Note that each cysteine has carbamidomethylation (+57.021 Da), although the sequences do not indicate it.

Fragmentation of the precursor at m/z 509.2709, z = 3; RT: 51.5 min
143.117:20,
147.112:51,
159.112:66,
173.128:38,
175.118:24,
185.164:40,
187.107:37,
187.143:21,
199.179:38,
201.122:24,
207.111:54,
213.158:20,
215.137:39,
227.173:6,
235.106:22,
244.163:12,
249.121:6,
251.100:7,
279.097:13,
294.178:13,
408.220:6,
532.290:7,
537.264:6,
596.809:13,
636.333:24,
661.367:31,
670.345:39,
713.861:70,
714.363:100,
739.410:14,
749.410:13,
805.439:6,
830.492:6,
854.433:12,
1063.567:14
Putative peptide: VSFEADKLVENFK (prob. 99%)
Modified residues: none
Chemical formula: C70H108N16O22
Calculated monoisotopic mass: 1524.7824 Da
Matched intensity: 50%
Cleavages seen: 10 of 12
Order not fixed by the main ion series: A5-K7
Explained peaks: 147.112 = y1; 159.112 = a2; 187.107 = b2; 294.178 = y2; 408.220 = y3; 532.290 = y9++; 537.264 = y4; 596.809 = y10++; 636.333 = y5; 670.345 = y11++; 713.861 = y12++; 714.363 = y12++ iso1; 749.410 = y6; 1063.567 = y9

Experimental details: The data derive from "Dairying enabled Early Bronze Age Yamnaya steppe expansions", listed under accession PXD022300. The digesting enzyme was trypsin. Data were collected on Q Exactive HF.